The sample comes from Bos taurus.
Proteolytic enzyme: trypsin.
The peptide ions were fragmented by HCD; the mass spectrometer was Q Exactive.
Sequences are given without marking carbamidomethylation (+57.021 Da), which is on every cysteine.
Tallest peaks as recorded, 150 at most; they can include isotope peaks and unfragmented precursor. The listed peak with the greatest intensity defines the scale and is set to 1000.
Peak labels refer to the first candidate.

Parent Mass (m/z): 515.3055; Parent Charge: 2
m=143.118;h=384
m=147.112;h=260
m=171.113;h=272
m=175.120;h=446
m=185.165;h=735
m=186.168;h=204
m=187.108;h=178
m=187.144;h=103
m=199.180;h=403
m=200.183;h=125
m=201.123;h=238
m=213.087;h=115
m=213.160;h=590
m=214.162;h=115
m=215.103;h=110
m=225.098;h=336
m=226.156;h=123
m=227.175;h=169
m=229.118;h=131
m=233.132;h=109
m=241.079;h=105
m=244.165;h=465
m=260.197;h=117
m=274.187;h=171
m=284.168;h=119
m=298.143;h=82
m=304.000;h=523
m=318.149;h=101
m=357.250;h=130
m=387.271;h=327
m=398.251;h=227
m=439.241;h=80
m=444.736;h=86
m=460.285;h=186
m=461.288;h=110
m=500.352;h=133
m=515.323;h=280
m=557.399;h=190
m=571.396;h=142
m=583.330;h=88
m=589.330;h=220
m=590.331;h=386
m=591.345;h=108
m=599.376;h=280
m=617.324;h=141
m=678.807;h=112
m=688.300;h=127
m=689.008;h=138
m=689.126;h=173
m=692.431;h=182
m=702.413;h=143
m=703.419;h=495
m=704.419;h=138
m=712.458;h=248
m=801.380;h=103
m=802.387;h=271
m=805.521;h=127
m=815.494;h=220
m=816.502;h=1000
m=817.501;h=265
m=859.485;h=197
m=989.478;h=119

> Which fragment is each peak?
y(1) = 147.112, y(2) = 244.165, y(3) = 357.250, y(5) = 599.376, y(6) = 712.458, y(7) = 859.485, b(2) = 171.113, b(3) = 318.149, y(2)-H2O = 226.156, a(2) = 143.118

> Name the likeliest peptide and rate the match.
* GLM[Oxidation]ILELPK 99%